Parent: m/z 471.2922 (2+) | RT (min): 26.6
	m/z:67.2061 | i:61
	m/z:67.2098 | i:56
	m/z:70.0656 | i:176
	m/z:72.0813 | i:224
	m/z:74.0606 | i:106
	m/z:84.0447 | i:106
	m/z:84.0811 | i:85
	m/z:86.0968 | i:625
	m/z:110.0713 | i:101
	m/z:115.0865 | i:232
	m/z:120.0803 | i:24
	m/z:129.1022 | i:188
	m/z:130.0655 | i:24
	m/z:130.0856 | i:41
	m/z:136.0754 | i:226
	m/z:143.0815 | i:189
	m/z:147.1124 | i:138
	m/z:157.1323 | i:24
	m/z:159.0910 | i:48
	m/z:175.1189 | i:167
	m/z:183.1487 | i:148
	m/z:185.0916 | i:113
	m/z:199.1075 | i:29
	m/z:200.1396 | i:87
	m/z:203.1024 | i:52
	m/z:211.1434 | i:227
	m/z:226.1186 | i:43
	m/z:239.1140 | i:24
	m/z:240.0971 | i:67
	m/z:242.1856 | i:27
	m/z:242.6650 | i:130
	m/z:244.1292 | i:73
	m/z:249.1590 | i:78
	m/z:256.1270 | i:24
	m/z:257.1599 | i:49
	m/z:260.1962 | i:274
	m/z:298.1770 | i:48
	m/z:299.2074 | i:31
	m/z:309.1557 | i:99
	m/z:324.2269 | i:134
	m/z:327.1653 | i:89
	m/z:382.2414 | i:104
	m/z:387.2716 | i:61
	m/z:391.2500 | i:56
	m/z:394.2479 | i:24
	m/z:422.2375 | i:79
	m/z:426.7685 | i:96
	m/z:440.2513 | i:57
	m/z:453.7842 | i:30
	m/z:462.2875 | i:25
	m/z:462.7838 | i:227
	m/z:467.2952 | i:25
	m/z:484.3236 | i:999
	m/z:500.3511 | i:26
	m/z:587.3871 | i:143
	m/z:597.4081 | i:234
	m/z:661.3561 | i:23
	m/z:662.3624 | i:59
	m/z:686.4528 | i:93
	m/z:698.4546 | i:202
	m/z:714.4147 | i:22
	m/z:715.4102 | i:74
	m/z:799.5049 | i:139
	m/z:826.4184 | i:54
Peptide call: AATTLPIVR
Confidence in the match: 99%
Molecular formula: C42H76N12O12
Calculated mass: 940.5706 Da
Bond coverage: 6 of 8
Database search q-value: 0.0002
From protein: SUEL-type lectin domain-containing protein (NEZAVI_LOCUS14678, A0A9P0HR81)
Neutral mass: 940.570 Da
Stretches of unproven order: I7-V8
Ions assigned: immonium P = 70.0656, immonium V = 72.0813, immonium T = 74.0606, immonium L/I = 86.0968, a2+ = 115.0865, b2+ = 143.0815, y1+ = 175.1189, internal LP-CO = 183.1487, internal TT-H2O = 185.0916, internal TT = 203.1024, internal LP = 211.1434, b3-H2O+ = 226.1186, y4++ = 242.6650, b3+ = 244.1292, y2-NH3+ = 257.1599, y5++ = 299.2074, internal LPI = 324.2269, b4-H2O+ = 327.1653, y3+ = 387.2716, y7-H2O++ = 391.2500, y8-H2O++ = 426.7685, b5-H2O+ = 440.2513, prec-H2O++ = 462.2875, prec-NH3++ = 462.7838, y4-NH3+ = 467.2952, y4+ = 484.3236, y5+ = 597.4081, y6+ = 698.4546, y7+ = 799.5049

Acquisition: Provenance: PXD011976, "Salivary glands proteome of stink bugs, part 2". organism=Nezara viridula. Conditions of this sample: material: salivary glands; sex and stage: mature female; extract: soluble protein extract, trypsin digest. Protease used: trypsin. The mass spectrometer was Q Exactive Plus.